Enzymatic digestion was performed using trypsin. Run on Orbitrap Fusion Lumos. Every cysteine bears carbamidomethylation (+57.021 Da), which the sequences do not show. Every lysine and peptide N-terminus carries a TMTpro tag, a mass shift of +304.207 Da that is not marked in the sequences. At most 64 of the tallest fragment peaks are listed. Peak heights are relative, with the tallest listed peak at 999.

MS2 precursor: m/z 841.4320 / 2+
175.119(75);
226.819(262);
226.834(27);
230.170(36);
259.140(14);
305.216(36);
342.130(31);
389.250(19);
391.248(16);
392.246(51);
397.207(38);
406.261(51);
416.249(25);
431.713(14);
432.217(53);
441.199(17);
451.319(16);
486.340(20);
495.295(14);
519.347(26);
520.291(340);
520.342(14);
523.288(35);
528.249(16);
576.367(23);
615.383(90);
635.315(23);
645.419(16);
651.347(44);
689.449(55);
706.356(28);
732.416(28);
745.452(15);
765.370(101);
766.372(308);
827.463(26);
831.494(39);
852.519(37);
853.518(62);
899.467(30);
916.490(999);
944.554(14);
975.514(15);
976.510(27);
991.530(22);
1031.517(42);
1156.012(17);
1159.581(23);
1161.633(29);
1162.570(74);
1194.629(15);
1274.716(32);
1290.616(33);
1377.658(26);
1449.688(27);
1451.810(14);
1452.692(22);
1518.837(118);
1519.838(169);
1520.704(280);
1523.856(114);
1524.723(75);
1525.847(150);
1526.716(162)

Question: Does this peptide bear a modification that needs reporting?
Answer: Negative.

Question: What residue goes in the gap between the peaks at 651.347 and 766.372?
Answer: A residue mass of 115.027, that of aspartate (D), matches the observed gap of 115.025.

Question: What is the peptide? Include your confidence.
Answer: SMQDPIADMLTR
Confidence in the match: near certain

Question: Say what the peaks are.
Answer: 175.12 is y(1); 389.25 is y(3); 520.29 is y(4); 635.32 is y(5); 706.36 is y(6); 916.49 is y(8); 1031.52 is y(9); 1159.58 is y(10); 1290.62 is y(11); 392.25 is b(1); 523.29 is b(2); 651.35 is b(3); 766.37 is b(4); 976.51 is b(6); 1162.57 is b(8); 259.14 is y(2)-NH3; 899.47 is y(8)-NH3; 495.30 is a(2); 397.21 is internal-DPIA; 528.25 is internal-PIADM; 305.22 is cleaved tag
Probably co-isolated: TLGLYPDEVVLR (2+, m/z 839.99): 486.34 is y(4); 519.35 is b(2); 576.37 is b(3); 615.38 is y(5); 689.45 is b(4); 827.46 is y(7); 852.52 is b(5)